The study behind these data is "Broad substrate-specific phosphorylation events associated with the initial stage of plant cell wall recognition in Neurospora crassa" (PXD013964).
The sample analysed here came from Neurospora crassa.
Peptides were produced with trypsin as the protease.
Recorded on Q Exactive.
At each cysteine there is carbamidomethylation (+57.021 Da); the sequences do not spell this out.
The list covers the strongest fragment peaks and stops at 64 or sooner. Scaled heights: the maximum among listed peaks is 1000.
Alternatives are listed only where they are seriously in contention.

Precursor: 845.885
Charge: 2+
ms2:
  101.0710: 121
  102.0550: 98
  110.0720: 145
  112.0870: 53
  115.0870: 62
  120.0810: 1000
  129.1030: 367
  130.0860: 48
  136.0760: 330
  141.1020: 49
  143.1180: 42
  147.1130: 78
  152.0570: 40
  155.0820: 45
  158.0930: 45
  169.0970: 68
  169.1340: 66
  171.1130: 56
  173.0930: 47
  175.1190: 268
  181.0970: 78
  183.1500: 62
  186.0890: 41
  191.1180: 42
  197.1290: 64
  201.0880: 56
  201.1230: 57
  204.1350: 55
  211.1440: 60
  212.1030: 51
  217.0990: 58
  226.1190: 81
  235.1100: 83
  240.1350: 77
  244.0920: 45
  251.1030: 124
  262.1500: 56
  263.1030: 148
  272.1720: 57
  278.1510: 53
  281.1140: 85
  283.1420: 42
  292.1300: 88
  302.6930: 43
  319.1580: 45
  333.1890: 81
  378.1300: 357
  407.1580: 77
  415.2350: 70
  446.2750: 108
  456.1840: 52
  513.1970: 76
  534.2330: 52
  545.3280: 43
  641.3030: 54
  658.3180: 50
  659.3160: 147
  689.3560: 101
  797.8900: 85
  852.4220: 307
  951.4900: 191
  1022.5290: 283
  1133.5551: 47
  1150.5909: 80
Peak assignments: 175.1190 -> y1, 262.1500 -> y2, 333.1890 -> y3, 446.2750 -> y4, 689.3560 -> y6, 852.4220 -> y7, 951.4900 -> y8, 1022.5290 -> y9, 1150.5909 -> y10, 263.1030 -> b2, 378.1300 -> b3, 158.0930 -> y1-NH3, 1133.5551 -> y10-NH3, 235.1100 -> a2, 143.1180 -> internal AV-CO, 171.1130 -> internal AV, 244.0920 -> internal NE, 292.1300 -> internal YQ, 407.1580 -> internal DYQ, 101.0710 -> imm. Q, 102.0550 -> imm. E, 112.0870 -> imm. R-NH3, 120.0810 -> imm. F, 136.0760 -> imm. Y
Peptide candidates: {"FDDYQAVYNEIASR": "99%"}
Modifications: none
Theoretical neutral mass: 1689.7635 Da
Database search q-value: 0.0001
Source protein: Cytochrome c peroxidase, mitochondrial (ccp-1, Q7SDV9)
Position in protein: 84-97
Taxon: Neurospora crassa